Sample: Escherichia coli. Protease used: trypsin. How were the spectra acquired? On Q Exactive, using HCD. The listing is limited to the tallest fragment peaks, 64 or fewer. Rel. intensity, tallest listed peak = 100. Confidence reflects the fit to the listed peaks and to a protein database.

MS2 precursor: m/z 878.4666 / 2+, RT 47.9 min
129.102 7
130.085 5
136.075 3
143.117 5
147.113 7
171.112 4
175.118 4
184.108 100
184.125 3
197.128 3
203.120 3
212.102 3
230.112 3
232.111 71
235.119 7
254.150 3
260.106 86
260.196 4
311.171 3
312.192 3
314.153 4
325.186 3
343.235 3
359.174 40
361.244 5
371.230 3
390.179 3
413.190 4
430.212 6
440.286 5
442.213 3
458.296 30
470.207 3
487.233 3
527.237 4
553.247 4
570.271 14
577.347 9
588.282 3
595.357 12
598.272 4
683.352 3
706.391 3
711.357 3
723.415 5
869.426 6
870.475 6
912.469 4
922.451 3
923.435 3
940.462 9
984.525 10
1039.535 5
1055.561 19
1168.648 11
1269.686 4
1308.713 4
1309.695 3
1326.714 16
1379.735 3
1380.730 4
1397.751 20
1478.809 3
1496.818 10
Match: [Carbamidomethyl]-AMVAGTLANFQHPTLK [likely, 70%]
Neutral mass: 1754.919 Da
Peak identities: 147.113 -> y1, 260.196 -> y2, 361.244 -> y3, 458.296 -> y4, 595.357 -> y5, 723.415 -> y6, 870.475 -> y7, 984.525 -> y8, 1055.561 -> y9, 1168.648 -> y10, 1269.686 -> y11, 1326.714 -> y12, 1397.751 -> y13, 1496.818 -> y14, 260.106 -> b2, 359.174 -> b3, 430.212 -> b4, 487.233 -> b5, 588.282 -> b6, 129.102 -> y1-H2O, 130.085 -> y1-NH3, 343.235 -> y3-H2O, 440.286 -> y4-H2O, 577.347 -> y5-H2O, 706.391 -> y6-NH3, 1308.713 -> y12-H2O, 1309.695 -> y12-NH3, 1379.735 -> y13-H2O, 1380.730 -> y13-NH3, 1478.809 -> y14-H2O, 570.271 -> b6-H2O, 683.352 -> b7-H2O, 232.111 -> a2, 143.117 -> internal VA-CO, 171.112 -> internal VA, 212.102 -> internal AGT-H2O, 230.112 -> internal AGT, 235.119 -> internal HP, 312.192 -> internal PTL, 390.179 -> internal NFQ, 413.190 -> internal FQH, 527.237 -> internal NFQH